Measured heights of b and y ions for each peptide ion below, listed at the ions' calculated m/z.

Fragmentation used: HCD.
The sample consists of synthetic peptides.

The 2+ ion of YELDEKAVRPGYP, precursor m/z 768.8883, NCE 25
* 116.071 100 [y(1)+]
* 293.113 420 [b(2)+]
* 406.197 100 [b(3)+]
* 433.208 230 [y(4)+]
* 508.780 120 [y(9)++]
* 521.224 160 [b(4)+]
* 566.293 170 [y(10)++]
* 589.309 360 [y(5)+]
* 622.835 769 [y(11)++]
* 650.267 150 [b(5)+]
* 687.357 180 [y(12)++]
* 688.378 230 [y(6)+]
* 711.357 999 [b(12)++]
* 759.415 649 [y(7)+]
* 778.362 90 [b(6)+]
* 849.399 160 [b(7)+]
* 887.510 280 [y(8)+]
* 948.467 160 [b(8)+]
* 1016.552 260 [y(9)+]
* 1104.568 260 [b(9)+]
* 1131.579 230 [y(10)+]
* 1244.663 110 [y(11)+]

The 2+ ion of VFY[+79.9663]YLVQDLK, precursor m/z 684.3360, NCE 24
* 147.113 100 [y(1)+]
* 247.144 440 [b(2)+]
* 260.197 180 [y(2)+]
* 375.224 140 [y(3)+]
* 490.174 460 [b(3)+]
* 503.282 340 [y(4)+]
* 561.268 10 [y(8)++]
* 602.351 430 [y(5)+]
* 634.802 949 [y(9)++]
* 653.237 210 [b(4)+]
* 715.435 250 [y(6)+]
* 766.321 280 [b(5)+]
* 865.390 150 [b(6)+]
* 878.498 420 [y(7)+]
* 993.448 40 [b(7)+]
* 1108.475 80 [b(8)+]
* 1121.528 999 [y(8)+]
* 1221.559 30 [b(9)+]
* 1268.596 100 [y(9)+]

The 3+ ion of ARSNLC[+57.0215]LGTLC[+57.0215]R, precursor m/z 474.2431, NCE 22
* 175.119 40 [y(1)+]
* 224.620 40 [y(3)++]
* 271.656 150 [b(5)++]
* 275.144 30 [y(4)++]
* 303.655 40 [y(5)++]
* 335.150 100 [y(2)+]
* 351.671 230 [b(6)++]
* 360.197 60 [y(6)++]
* 408.213 140 [b(7)++]
* 429.220 150 [b(4)+]
* 436.724 40 [b(8)++]
* 440.212 70 [y(7)++]
* 448.234 230 [y(3)+]
* 487.248 40 [b(9)++]
* 542.305 400 [b(5)+]
* 549.281 250 [y(4)+]
* 606.303 999 [y(5)+]
* 702.335 490 [b(6)+]
* 719.387 460 [y(6)+]
* 815.419 110 [b(7)+]
* 872.441 50 [b(8)+]
* 879.418 50 [y(7)+]

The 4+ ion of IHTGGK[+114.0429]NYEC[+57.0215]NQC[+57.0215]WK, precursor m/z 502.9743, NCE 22
* 147.113 270 [y(1)+]
* 251.150 160 [b(2)+]
* 311.144 50 [y(4)++]
* 333.192 260 [y(2)+]
* 352.198 60 [b(3)+]
* 354.693 170 [b(6)++]
* 372.181 130 [b(9)+++]
* 411.714 250 [b(7)++]
* 448.181 100 [y(6)++]
* 463.539 70 [b(11)+++]
* 466.241 40 [b(5)+]
* 493.223 999 [y(3)+]
* 506.225 180 [b(12)+++]
* 557.767 420 [b(9)++]
* 594.234 40 [y(8)++]
* 621.281 300 [y(4)+]
* 621.595 50 [b(14)+++]
* 637.783 170 [b(10)++]
* 694.804 260 [b(11)++]
* 735.324 440 [y(5)+]
* 758.833 150 [b(12)++]
* 838.849 100 [b(13)++]
* 895.355 150 [y(6)+]